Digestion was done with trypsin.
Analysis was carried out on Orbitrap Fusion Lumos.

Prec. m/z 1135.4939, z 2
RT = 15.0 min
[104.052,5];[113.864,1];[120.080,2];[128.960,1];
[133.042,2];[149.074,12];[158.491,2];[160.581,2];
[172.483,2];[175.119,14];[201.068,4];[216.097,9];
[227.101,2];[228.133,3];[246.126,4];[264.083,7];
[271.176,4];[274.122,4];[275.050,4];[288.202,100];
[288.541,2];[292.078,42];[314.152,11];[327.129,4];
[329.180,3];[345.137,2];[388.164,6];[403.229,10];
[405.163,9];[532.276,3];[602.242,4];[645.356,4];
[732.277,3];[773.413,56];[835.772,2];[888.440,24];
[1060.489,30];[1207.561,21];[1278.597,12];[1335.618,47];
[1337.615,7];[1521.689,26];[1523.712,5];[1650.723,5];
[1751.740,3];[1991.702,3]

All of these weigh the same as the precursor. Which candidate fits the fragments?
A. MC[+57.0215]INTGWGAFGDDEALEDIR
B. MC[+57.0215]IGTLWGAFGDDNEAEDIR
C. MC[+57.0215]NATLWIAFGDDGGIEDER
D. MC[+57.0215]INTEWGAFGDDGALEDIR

D fits best. Matched fragment ions of the b and y series: 8 for A, 6 for B, 2 for C and 15 for D.

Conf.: 99%
Identified fragments: immonium M 104.052, immonium F 120.080, immonium C(cam) 133.042, y1 175.119, internal NT 216.097, internal IN 228.133, internal C[+57.0215]I-CO 246.126, a2 264.083, y2-NH3 271.176, internal C[+57.0215]I 274.122, y2 288.202, b2 292.078, internal NTE-H2O 327.129, internal INT 329.180, internal NTE 345.137, internal C[+57.0215]IN 388.164, y3 403.229, b3 405.163, y4 532.276, b5-H2O 602.242, y5 645.356, y7 773.413, y8 888.440, y10 1060.489, y11 1207.561, y12 1278.597, y13 1335.618, y14 1521.689, y15 1650.723